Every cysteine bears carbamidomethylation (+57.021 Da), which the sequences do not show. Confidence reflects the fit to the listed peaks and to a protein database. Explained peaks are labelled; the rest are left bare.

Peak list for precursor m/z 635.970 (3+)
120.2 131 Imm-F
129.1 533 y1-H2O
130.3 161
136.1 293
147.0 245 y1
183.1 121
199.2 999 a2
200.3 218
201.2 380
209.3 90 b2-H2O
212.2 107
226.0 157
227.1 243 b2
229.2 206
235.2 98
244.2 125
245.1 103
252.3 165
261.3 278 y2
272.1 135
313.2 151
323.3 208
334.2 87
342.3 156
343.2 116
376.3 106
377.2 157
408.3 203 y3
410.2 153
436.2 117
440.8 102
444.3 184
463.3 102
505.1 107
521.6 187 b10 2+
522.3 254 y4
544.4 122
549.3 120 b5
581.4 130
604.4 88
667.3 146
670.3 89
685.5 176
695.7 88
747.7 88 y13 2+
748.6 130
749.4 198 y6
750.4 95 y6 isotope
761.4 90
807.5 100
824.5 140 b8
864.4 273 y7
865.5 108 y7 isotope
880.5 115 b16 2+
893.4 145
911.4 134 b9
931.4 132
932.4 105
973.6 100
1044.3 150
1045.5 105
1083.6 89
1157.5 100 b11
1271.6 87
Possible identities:
#1 IIANHSGMSMDINNFNK [99%]
Formula: C80H128N24O26S2
Matched intensity: 43%
Backbone bonds with an ion: 11 of 16
Observed mass: 1904.888 Da

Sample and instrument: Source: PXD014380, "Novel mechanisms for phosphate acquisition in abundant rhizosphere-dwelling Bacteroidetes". Taxon: Flavobacterium sp. 316. Conditions of this sample: strain: DSM2064 (UW101); treatment: phosphate deplete; dose: 50 µM KH2PO4; medium: Minimal A medium with glucose. Digestion enzyme: trypsin. MS used: Orbitrap Fusion ETD. Expect fragment mass errors of up to 0.5 m/z.